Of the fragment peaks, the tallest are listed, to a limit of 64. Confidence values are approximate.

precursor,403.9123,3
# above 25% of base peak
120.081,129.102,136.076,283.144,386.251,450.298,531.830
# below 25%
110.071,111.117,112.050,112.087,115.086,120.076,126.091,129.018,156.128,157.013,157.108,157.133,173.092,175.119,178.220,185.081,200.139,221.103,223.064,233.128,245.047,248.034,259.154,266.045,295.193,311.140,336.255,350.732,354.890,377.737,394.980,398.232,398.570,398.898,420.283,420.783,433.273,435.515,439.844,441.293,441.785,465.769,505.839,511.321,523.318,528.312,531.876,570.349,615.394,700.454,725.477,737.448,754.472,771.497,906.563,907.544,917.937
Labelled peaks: y(1) = 175.119, y(5) = 700.454, y(5)++ = 350.732, y(6) = 771.497, y(6)++ = 386.251, y(7)++ = 450.298, y(8)++ = 531.830, y(8)+++ = 354.890, b(2) = 311.140, y(1)-H2O = 157.108, y(4)-NH3 = 570.349, y(6)-NH3 = 754.472, y(6)-NH3++ = 377.737, y(7)-NH3++ = 441.785, y(8)-NH3++ = 523.318, a(2) = 283.144, prec-NH3+++ = 398.232, int(KA) = 200.139, imm R-NH3 = 112.087, imm F = 120.081, imm Y = 136.076
Peptide candidates:
1. FYKAIQKRR (prob. 0.99)
PTMs: none
Chemical formula: C56H92N18O12
Intensity explained: 66%
Bond coverage: 5 of 8
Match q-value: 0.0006
Protein: Lanosterol 14-alpha demethylase (CYP51A1, Q16850)
Stretches of unproven order: I5-R8

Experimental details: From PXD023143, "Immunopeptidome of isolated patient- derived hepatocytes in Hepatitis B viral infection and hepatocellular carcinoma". Biological source: Homo sapiens. The samples were not digested with a protease. Acquired on Orbitrap Fusion Lumos with HCD.